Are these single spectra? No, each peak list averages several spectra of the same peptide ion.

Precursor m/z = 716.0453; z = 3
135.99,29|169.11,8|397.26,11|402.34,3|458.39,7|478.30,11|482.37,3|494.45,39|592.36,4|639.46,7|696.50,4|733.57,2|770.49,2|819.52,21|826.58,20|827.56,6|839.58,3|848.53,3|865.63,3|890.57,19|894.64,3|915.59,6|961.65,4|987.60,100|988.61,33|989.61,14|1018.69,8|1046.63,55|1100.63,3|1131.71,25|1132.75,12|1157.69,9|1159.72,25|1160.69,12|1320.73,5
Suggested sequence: MLRNPTLYGLPADILESDK
Confidence: strong, 90%
Alternative assignments: n/a
Modified residues: none
Formula: C95H156N24O30S
Calculated mass: 2145.1140 Da
Intensity explained: 81%
What each peak is: 987.60 -> y9+; 1046.63 -> b9+; 494.45 -> y9++; 988.61 -> y9+ M+1; 135.99 -> imm(Y); 1159.72 -> b10+; 1131.71 -> a10+; 819.52 -> y7+; 826.58 -> b7+; 890.57 -> y8+; 1160.69 -> b10+ M+1; 478.30 -> y4+; 1157.69 -> y11+; 827.56 -> b7+ M+1; 1320.73 -> y12+; 696.50 -> b6-NH3+; 961.65 -> a8+; 1100.63 -> y10+

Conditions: The sample was obtained from Zea mays. Peptide fragmentation: HCD. MS2 resolution: low (0.5 m/z tolerance).